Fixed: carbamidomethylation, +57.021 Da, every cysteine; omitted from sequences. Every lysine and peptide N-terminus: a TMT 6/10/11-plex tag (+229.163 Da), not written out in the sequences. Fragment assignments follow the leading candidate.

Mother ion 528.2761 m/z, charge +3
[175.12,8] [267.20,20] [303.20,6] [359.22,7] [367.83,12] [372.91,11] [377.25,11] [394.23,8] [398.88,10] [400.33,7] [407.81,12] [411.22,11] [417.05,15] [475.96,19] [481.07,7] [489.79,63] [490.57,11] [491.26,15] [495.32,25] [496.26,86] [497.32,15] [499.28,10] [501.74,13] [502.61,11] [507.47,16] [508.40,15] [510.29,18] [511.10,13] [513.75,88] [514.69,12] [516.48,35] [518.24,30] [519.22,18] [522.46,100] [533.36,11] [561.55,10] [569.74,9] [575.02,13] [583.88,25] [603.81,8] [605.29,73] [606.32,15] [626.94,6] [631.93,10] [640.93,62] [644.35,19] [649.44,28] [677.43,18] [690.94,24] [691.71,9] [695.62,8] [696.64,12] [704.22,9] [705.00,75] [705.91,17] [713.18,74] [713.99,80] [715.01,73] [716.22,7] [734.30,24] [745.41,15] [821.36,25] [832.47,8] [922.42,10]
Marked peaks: 175.12 [y1 +R] | 518.24 [y4 +TNQ] | 605.29 [y5 +S] | 734.30 [y6 +E] | 367.83 [y6^2] | 821.36 [y7 +S] | 411.22 [y7^2] | 922.42 [y8 +T] | 603.81 [y10^2 +RQ] | 377.25 [b1 +F] | 267.20 [b2^2 +R] | 489.79 [b6^2] | 583.88 [b8^2 +ST] | 640.93 [b9^2 +N] | 705.00 [b10^2 +Q] | 400.33 [y3-17] | 644.35 [b3-17] | 745.41 [b4-17] | 832.47 [b5-17] | 575.02 [b8-18^2] | 631.93 [b9-18^2] | 533.36 [b2 or b7^2] | 522.46 [precursor-18^3] | 606.32 [y5 M+1]
What it could be:
1. FRQTSESTNQR (99%)
Calculated mass: 1581.8062 Da
Intensity explained: 43%
From protein: Transmembrane emp24 domain-containing protein 9 (TMED9, Q9BVK6)
Location: 192-202
Taxon: Homo sapiens
Measured neutral mass: 1581.806 Da
Stretches of unproven order: none

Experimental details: The sample analysed here came from Homo sapiens. Recorded for this sample: fraction: 18. Digested with trypsin. Acquisition details: instrument Orbitrap Fusion Lumos, fragmentation CID. Fragments were measured at unit resolution, so match them within 0.5 m/z.